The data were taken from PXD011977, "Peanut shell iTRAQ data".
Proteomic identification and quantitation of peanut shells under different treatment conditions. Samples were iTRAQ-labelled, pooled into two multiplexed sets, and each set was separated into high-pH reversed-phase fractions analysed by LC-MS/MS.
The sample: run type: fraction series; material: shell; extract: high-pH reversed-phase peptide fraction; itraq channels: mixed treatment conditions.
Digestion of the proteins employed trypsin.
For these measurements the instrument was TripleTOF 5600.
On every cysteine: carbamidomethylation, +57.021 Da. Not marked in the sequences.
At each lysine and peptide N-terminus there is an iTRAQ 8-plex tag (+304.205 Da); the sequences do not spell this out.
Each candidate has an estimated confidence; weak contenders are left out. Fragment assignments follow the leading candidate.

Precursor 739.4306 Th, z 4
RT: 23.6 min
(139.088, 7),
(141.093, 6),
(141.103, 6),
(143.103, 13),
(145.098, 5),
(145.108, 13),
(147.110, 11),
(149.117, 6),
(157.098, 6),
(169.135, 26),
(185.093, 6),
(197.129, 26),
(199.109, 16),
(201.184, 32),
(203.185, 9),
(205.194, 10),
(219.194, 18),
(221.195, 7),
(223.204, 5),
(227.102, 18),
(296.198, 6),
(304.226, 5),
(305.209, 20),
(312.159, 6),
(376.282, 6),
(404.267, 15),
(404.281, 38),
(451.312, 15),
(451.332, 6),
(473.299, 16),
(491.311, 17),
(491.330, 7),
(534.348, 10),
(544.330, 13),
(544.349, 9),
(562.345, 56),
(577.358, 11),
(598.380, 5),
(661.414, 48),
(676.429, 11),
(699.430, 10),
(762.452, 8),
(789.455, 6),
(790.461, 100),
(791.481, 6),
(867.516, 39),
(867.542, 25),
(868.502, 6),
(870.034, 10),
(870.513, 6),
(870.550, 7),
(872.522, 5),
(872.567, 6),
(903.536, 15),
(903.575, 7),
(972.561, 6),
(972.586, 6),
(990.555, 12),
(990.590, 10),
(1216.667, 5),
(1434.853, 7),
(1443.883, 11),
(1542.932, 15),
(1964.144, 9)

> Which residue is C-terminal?
K (lysine).

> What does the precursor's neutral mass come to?
Subtract 1.00728 from the m/z and multiply the result by 4: 2953.693 Da.

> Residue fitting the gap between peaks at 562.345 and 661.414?
The match is valine (V): gap 99.069, residue mass 99.068.

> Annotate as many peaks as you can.
y1	451.31
y2	598.38
y3	699.43
y5	867.52
y8	1443.88
y9	1542.93
y11^2+	870.03
b1	404.28
b2	491.31
b3	562.35
b4	661.41
b5	790.46
b6	903.54
b7	990.59
b9	1216.67
b2-H2O	473.30
b3-H2O	544.33
b7-H2O	972.56
a1	376.28
a3	534.35
int(PV)	197.13
int(PE)	227.10
int(SGK)	577.36
int(VSGK)	676.43
tag ion	305.21

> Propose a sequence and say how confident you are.
VSAVEISPEPVVSGKPATFK
ID confidence: 99%

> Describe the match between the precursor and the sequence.
The mass error is -10.9 ppm, as the calculated m/z is 739.4387.

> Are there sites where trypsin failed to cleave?
No missed sites.

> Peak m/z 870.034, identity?
Ion y11^2+ is the peak at m/z 870.034: the last 11 residues (PVVSGKPATFK), charge 2+.

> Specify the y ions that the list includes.
y1, y2, y3, y5, y8, y9 and y11.